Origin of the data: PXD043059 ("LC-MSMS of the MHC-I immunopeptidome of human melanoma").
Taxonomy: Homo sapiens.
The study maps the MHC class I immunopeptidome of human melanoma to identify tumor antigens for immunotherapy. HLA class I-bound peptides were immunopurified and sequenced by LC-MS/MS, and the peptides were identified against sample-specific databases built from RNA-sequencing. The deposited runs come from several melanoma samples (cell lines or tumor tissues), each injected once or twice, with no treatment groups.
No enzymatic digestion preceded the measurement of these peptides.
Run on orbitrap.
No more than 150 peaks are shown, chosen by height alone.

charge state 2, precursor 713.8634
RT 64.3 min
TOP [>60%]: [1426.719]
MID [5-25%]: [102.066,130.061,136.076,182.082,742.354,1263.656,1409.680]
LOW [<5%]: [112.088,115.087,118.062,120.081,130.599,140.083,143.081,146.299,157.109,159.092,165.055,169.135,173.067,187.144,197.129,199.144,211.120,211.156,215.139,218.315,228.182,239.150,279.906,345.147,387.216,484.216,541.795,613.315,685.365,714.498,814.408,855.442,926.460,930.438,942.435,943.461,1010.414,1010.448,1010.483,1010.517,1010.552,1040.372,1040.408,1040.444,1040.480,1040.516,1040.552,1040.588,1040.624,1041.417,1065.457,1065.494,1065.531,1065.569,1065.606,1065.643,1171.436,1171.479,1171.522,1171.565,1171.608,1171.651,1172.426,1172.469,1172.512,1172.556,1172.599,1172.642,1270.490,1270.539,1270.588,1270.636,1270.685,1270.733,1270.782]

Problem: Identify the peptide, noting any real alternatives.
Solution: RVMPEEIARYY
Probability correct: 99%
Other possibilities: n/a

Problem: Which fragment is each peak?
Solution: [(112.088, "imm R-NH3"), (136.076, "imm Y"), (182.082, "y1"), (228.182, "a2"), (239.150, "b2-NH3"), (345.147, "y2"), (387.216, "b3"), (484.216, "y3-NH3"), (541.795, "b9²⁺"), (613.315, "b5"), (685.365, "y5"), (742.354, "b6"), (814.408, "y6"), (855.442, "b7"), (926.460, "b8"), (943.461, "y7"), (1040.516, "y8"), (1065.569, "b9-NH3"), (1171.565, "y9"), (1270.636, "y10"), (1426.719, "parent")]

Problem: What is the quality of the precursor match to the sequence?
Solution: The deviation from the calculated m/z of 713.8610 is +3.3 ppm.

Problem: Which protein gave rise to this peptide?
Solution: Oxidative stress-induced growth inhibitor 2 (OSGIN2, Q9Y236), residues 169 to 179.

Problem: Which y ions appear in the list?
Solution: y1, y2, y5, y6, y7, y8, y9 and y10.